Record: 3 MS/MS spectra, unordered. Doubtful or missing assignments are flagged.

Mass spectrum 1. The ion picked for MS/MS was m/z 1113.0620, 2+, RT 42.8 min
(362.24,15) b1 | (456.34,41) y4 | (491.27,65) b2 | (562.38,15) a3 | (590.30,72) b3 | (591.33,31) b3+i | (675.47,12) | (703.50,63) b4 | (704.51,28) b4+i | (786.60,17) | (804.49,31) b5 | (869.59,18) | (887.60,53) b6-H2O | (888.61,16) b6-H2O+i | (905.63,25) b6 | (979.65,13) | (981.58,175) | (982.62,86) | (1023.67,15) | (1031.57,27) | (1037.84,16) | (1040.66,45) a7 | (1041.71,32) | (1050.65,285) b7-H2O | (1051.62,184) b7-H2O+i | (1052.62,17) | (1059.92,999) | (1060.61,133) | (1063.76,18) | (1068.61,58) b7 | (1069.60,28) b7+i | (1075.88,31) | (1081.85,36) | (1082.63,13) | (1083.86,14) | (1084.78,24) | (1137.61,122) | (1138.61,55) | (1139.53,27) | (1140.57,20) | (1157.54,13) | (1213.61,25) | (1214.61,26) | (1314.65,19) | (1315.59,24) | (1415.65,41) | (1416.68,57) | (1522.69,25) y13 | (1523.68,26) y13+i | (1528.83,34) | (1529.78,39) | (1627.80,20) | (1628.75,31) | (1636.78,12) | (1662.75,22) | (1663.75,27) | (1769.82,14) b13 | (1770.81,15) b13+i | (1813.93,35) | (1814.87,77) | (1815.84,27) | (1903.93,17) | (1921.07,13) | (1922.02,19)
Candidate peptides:
  [iTRAQ8plex]-GEVITTYC[Carbamidomethyl]P[Oxidation]ANNEPIAR (likely)

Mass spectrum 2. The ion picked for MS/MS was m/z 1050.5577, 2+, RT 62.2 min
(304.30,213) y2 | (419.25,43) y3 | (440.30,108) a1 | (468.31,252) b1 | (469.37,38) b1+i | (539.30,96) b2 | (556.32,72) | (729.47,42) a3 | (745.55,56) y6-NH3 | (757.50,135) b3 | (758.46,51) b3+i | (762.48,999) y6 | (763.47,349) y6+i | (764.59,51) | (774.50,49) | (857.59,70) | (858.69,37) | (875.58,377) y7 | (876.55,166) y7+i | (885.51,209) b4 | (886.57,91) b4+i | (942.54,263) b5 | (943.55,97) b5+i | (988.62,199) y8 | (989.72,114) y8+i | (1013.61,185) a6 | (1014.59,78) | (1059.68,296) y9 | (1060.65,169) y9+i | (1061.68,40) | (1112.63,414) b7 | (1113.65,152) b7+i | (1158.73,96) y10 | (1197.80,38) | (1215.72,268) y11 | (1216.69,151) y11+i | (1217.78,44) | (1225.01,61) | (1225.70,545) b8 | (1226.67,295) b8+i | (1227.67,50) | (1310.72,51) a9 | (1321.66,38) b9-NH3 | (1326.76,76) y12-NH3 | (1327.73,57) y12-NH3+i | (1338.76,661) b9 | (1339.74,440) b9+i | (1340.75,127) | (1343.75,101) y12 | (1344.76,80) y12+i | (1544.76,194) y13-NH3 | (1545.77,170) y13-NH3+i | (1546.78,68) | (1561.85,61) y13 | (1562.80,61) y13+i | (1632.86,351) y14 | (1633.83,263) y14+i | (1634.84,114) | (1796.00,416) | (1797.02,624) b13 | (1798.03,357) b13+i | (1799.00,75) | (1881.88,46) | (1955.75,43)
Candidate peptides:
  [iTRAQ8plex]-YAW[Dioxidation]QGVALLPFVDER (probable)

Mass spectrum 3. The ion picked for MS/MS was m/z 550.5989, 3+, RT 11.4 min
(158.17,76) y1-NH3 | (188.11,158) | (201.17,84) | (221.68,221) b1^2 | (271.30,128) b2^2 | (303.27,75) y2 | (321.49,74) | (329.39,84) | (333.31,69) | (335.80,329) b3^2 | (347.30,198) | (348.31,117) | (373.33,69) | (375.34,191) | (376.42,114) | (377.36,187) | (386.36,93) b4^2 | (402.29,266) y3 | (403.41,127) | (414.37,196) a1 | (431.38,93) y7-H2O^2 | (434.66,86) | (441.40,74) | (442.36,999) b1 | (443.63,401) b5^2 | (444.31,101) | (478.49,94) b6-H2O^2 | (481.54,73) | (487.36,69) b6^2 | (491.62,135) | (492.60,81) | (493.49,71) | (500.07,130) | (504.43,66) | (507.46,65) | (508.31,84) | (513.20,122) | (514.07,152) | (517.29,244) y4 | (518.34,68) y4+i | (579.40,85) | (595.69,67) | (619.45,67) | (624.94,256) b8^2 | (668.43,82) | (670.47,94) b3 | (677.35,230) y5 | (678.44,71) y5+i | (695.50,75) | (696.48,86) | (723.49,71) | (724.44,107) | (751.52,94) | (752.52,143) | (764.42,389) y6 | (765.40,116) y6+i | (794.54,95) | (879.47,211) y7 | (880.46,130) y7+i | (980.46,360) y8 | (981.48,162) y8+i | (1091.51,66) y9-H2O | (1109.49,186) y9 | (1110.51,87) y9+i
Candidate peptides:
  [iTRAQ8plex]-HVETN[Deamidated]SC[Carbamidomethyl]DVQR (confident)

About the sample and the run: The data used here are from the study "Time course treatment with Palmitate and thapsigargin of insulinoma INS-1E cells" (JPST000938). Taxon: Rattus rattus. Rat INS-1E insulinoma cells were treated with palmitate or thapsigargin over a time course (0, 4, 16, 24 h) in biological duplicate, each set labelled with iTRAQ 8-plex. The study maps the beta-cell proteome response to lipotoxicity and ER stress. Experimental condition: material: INS-1E insulinoma cells; strain: INS-1E. The sample was digested using trypsin. Fragment spectra were generated by CID and measured on LTQ Orbitrap Velos. The fragment scans are low resolution (about ±0.5 m/z).